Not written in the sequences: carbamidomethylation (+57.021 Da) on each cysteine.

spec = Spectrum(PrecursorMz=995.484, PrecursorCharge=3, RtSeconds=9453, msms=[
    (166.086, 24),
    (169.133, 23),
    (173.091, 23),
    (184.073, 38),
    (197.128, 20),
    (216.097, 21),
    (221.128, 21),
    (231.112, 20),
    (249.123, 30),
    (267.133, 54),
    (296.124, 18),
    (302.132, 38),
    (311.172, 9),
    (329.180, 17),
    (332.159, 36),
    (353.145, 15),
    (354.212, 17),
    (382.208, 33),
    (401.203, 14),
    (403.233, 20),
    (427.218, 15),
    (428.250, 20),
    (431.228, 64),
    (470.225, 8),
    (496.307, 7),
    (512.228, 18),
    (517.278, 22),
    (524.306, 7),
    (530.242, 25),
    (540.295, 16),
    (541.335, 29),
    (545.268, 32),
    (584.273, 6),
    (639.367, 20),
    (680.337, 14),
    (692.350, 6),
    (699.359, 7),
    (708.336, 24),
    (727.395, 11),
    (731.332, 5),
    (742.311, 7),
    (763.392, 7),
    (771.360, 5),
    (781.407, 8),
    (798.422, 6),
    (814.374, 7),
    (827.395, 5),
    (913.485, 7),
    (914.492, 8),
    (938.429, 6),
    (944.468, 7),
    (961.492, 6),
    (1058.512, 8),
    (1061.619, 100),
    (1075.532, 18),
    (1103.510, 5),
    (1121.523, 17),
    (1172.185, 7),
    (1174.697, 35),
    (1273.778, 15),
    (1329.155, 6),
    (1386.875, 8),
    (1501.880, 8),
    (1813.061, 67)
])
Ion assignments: y1 +F = 166.086, y2 +T = 267.133, y10 = 1121.523, b4 = 428.250, b5 +I = 541.335, b7 +GE = 727.395, b8 +A = 798.422, b9 +Y = 961.492, b10 +N = 1075.532, y2-H2O = 249.123, y10-H2O = 1103.510, b5-NH3 = 524.306, b8-NH3 = 781.407, b9-NH3 = 944.468, b10-NH3 = 1058.512, internal-PVGG = 311.172, internal-ITN = 329.180, internal-PVGGA = 382.208, internal-PDTGV = 470.225, internal-PVGGAY = 545.268
First choice: VITNIGEAYNPDTGVFTAPVGGAYYFTF
Confidence: very likely, 90%
Elemental formula: C141H198N30O42 | Monoisotopic mass: 2983.4280 Da | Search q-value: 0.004 | Peptide ends: one end was not made by the enzyme | Order taken from the database: V1-N4, G6-E7, P11-A18, P19-F26

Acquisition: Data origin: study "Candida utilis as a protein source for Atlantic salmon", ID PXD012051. The specimen is from Salmo salar. Recorded for this sample: material: blood plasma. Protein digestion was performed with trypsin. The instrument used was Q Exactive.